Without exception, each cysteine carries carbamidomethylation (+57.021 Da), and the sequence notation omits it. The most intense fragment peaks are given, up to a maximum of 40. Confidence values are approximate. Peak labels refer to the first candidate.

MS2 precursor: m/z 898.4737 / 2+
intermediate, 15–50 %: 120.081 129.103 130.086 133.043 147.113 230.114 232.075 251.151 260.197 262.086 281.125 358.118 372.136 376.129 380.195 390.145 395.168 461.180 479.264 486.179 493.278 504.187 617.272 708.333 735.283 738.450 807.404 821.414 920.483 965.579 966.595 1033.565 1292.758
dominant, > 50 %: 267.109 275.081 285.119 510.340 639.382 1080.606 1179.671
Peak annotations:
- 147.113: y1 +K
- 260.197: y2 +L
- 510.340: y4 +HI
- 639.382: y5 +E
- 738.450: y6 +V
- 965.579: y8 +NL
- 1080.606: y9 +D
- 1179.671: y10 +V
- 1292.758: y11 +L
- 275.081: b2 +(+43.01)-AC
- 376.129: b3 +T
- 504.187: b4 +Q
- 617.272: b5 +L
- 129.103: y1-H2O
- 130.086: y1-NH3
- 358.118: b3-H2O
- 486.179: b4-H2O
- 230.114: int TQ
- 251.151: int HI
- 262.086: int CT
- 267.109: int EH
- 372.136: int CTQ-H2O
- 380.195: int EHI
- 390.145: int CTQ
- 479.264: int LVEH
- 493.278: int EHIL
- 133.043: imm. C(cam)
Interpretation: (+43.01)-ACTQLVDNLVEHILK - secure
Mods: carbamylation on the N-terminus | Molecular formula: C77H130N22O25S | Precursor mass error: +1.7 ppm | Source protein: Nipped-B-like protein (NIPBL, Q6KC79) | Position in protein: 1970-1984 | Organism: Homo sapiens | Neutral mass: 1794.933 Da

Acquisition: The sample material stems from Homo sapiens. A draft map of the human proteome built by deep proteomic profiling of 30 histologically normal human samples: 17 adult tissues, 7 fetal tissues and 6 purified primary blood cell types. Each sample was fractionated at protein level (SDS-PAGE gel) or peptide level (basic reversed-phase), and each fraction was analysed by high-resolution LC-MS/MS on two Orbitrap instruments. The proteins had been digested by trypsin. The fragmentation method was HCD.